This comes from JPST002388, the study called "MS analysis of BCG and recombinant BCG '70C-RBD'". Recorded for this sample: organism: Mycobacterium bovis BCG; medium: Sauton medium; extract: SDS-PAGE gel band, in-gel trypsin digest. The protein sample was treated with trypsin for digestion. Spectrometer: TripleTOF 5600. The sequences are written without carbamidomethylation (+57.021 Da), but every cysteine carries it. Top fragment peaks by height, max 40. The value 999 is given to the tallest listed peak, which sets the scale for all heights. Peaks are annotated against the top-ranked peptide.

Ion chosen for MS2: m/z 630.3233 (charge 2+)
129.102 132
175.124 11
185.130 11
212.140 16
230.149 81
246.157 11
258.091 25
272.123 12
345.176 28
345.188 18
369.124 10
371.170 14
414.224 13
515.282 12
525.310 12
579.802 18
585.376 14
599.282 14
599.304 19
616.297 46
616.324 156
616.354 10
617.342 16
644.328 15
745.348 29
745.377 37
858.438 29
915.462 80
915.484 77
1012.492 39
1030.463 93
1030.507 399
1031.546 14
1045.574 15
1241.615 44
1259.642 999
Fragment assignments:
175.12 y1
246.16 y2
616.32 y5
745.38 y6
858.44 y7
915.46 y8
1030.51 y9
579.80 y10++
230.15 b2
345.18 b3
515.28 b5
644.33 b6
599.30 y5-NH3
1012.49 y9-H2O
212.14 b2-H2O
1259.64 p
371.17 internal-PCI
Proposed peptide: TKN[+0.9840]GIEPCIAR
Reliability: very high, 99%
Modifications: deamidation on N3
Elemental formula: C52H90N16O18S
Calculated monoisotopic mass: 1258.6340 Da
Observed mass: 1258.632 Da